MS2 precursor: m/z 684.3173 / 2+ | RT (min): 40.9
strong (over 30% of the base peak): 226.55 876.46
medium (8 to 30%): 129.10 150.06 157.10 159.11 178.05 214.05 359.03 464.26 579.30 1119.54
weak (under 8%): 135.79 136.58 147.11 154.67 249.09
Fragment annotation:
b2 249.09
y4 464.26
y5 579.30
y8 876.46
y10 1119.54
Likeliest peptide: TM(ox)DQPTVDAFAR
Confidence: probable, 90%
PTMs: oxidation on M2; Formula: C57H90N16O21S; Error: +1.0 ppm; Explained intensity: 26%; Protein match: tRNA ligase (FOMPIDRAFT_1111366, S8ESC6); Order taken from the database: T1-M2, D3-Q4, P5-V7, A9-R12

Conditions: Origin (species): Fomitopsis pinicola. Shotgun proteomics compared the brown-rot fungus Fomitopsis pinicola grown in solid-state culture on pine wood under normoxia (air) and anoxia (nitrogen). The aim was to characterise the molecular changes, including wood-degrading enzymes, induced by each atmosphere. The peptides result from digestion with trypsin. The experiment used Orbitrap Exploris 480 as its mass spectrometer.